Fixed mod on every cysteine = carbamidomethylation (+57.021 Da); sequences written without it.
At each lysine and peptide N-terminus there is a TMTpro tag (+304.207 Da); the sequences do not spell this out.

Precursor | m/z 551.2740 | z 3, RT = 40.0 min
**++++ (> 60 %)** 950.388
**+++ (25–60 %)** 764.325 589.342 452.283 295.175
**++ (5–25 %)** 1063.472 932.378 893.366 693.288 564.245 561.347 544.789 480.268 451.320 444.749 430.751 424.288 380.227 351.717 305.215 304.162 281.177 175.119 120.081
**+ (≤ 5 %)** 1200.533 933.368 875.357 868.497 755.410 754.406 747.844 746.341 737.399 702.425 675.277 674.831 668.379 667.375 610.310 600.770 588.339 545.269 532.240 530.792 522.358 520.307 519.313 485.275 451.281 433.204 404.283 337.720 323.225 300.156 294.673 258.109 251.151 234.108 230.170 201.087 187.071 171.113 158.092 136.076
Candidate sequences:
1) FHLGEAEMEER: 99%
PTMs: only the fixed ones; Chemical formula: C65[13C]7H111N17[15N]2O23S; Calculated monoisotopic mass: 1650.7996 Da; Precursor mass error: +0.3 ppm; Explained intensity: 85%; Protein match: LanC-like protein 2 (Lancl2, Q9JJK2); Location: 11-21; Neutral mass: 1650.800 Da; Order taken from the database: none
Fragment matches:
y8 950.39
b2++ 295.18
b1 452.28
b2 589.34
y6 764.33
y9 1063.47
b5++ 444.75
y2 304.16
y7 893.37
y1 175.12
y5 693.29
b4++ 380.23
y4 564.25
b7++ 544.79
b6++ 480.27
a2 561.35
b3++ 351.72
a1 424.29
imm. F 120.08
intact tag 305.22
y8-H2O 932.38
y10++ 600.77
y3 433.20
internal EA 201.09
b9++ 674.83
parent-H2O+++ 545.27
b8++ 610.31
y10 1200.53
y1-NH3 158.09
y8-NH3 933.37
y5-H2O 675.28
internal LG 171.11
internal HL 251.15
y7-H2O 875.36
internal GEA 258.11
internal GE 187.07
internal LGE 300.16
y9++ 532.24
b3 702.43

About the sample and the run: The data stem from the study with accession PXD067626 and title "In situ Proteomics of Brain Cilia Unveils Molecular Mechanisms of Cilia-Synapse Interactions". The sample was taken from Mus musculus. The enzyme used for digestion was trypsin. The fragments were produced by HCD.